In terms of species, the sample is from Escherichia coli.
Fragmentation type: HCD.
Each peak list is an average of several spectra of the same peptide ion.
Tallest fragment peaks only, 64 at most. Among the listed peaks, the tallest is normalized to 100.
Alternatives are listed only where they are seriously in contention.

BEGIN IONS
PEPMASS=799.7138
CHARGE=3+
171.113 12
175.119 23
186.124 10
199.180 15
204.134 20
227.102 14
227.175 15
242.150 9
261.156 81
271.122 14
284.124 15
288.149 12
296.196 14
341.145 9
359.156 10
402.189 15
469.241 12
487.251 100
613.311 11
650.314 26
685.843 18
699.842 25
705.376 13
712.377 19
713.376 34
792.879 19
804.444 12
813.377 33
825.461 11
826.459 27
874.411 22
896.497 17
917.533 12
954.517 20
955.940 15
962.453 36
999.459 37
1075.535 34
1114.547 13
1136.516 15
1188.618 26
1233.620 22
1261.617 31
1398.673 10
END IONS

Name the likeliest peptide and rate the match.
MRNPTLLQC[+57.0215]FHWYYPEGGK 99%

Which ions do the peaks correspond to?
186.124: y2-H2O, 199.180: internal-LL-CO, 204.134: y2, 227.102: internal-PE, 227.175: internal-LL, 242.150: internal-LQ, 261.156: y3, 271.122: b2-NH3, 284.124: internal-PEG, 288.149: b2, 341.145: internal-PEGG, 402.189: b3, 469.241: y5-H2O, 487.251: y5, 650.314: y6, 699.842: b11^2, 713.376: b6, 792.879: b12^2, 813.377: y7, 826.459: b7, 874.411: b13^2, 954.517: b8, 955.940: b14^2, 999.459: y8, 1114.547: b9, 1136.516: y9, 1233.620: a10, 1261.617: b10, 1398.673: b11